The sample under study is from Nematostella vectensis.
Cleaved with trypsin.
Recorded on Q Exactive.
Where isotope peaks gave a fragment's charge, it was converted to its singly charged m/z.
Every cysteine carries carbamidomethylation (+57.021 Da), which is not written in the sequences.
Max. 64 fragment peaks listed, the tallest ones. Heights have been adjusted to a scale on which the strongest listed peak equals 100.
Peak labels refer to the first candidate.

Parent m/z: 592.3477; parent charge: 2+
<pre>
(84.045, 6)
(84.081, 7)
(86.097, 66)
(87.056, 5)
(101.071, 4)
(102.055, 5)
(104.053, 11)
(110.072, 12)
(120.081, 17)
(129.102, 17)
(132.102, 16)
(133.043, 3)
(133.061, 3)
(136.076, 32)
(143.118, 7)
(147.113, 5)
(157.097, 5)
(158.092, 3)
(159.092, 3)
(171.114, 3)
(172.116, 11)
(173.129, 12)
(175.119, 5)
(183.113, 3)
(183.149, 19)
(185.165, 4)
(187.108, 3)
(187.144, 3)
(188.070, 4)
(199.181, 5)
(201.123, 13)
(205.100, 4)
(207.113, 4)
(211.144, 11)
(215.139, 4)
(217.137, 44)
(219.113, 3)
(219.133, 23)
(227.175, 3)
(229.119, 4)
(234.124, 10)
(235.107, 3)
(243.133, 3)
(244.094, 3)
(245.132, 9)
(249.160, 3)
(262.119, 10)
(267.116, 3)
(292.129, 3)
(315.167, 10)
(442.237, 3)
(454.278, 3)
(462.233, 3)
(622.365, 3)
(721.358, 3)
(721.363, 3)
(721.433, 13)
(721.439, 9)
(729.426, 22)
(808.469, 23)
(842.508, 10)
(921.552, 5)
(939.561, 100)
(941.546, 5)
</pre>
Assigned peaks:
- imm L/I, 86.097
- imm M, 104.053
- y_1, 132.102
- int AV-CO, 143.118
- int AV, 171.114
- int LP-CO, 183.149
- int VS, 187.108
- y_2-H2O, 201.123
- int LP, 211.144
- a_2, 217.137
- y_2, 219.133
- b_2, 245.132
- int PLSR, 454.278
- int PLSRPA, 622.365
- y_7, 729.426
- y_8, 842.508
- y_9-H2O, 921.552
- y_9, 939.561
Peptide: MLPLSRPAVSL (confident)
Mods: none
Theoretical neutral mass: 1182.6795 Da
Intensity explained: 55%
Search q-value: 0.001
Protein's organism: Nematostella vectensis
Observed mass: 1182.681 Da
Cleavage: one end was not made by the enzyme
Residues the ladder does not order: M1-L2, S5-V9